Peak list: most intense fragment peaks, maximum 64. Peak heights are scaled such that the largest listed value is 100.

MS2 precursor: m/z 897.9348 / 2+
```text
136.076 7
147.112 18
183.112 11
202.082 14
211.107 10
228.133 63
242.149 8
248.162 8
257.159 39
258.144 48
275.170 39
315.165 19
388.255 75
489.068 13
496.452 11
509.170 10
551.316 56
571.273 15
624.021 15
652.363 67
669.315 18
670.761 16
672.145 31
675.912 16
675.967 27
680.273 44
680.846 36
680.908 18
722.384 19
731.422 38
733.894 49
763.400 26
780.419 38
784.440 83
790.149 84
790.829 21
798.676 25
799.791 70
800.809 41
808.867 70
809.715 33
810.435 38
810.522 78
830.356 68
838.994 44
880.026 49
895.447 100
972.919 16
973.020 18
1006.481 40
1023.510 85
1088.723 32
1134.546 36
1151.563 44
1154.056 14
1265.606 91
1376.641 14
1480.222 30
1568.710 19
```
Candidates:
1. LNSSQNQQDQTYLQK, 0.99
Elemental formula: C74H119N23O29
Theoretical neutral mass: 1793.8544 Da
Precursor mass error: +0.4 ppm
Cleavages seen: 12 of 14
Taxon: Spironucleus salmonicida
Precursor neutral mass: 1793.855 Da
Fragment annotation:
147.112: y1+
275.170: y2+
388.255: y3+
551.316: y4+
652.363: y5+
780.419: y6+
895.447: y7+
1023.510: y8+
1151.563: y9+
1265.606: y10+
228.133: b2+
315.165: b3+
257.159: y2-H2O+
258.144: y2-NH3+
763.400: y6-NH3+
1006.481: y8-NH3+
1134.546: y9-NH3+
1376.641: y11-NH3+
211.107: b2-NH3+
202.082: internal NS
242.149: internal LQ
136.076: Imm-Y

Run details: The sample material stems from Spironucleus salmonicida. Sample conditions: extract: native anti-HA co-immunoprecipitation eluate. Protein digestion was performed with trypsin. The experiment used Orbitrap Fusion Lumos as its mass spectrometer.